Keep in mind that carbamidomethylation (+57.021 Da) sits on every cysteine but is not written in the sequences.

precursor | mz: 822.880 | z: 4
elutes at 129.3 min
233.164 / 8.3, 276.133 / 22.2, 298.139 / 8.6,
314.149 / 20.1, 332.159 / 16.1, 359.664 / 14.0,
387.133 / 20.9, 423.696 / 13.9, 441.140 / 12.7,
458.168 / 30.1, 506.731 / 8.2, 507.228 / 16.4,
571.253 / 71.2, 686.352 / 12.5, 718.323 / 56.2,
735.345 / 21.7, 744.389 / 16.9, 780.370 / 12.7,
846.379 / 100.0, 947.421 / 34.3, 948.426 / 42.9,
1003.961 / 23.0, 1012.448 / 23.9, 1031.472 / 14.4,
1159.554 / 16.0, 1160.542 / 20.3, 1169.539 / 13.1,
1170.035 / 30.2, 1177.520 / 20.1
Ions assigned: 846.38: b7; 571.25: b5; 718.32: b6; 458.17: b4; 276.13: internal FQ; 387.13: b3; 744.39: y13-H2O++; 686.35: internal PEALFQ; 298.14: internal PEA
Matches:
* CPEALFQPCFLGM[+15.9949]ESCGIHKTTFN[+0.9840]SIVK	uncertain
* CPEALFQPCFLGM[+15.9949]ESCGIHKTTFNSIVK selected as M+1	outside chance
Measured neutral mass: 3287.491 Da

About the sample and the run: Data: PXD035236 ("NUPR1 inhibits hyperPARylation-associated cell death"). Species of origin: Homo sapiens. Experimental condition: strain: MiaPaCa-2; material: cell lysate immunoprecipitate; genotype: Flag-NUPR1 overexpression; treatment: control (complete DMEM); time: 24 h; extract: anti-Flag immunoprecipitation. Proteolysis: trypsin. Mass spectrometer: Q Exactive Plus. Fragmentation method: HCD.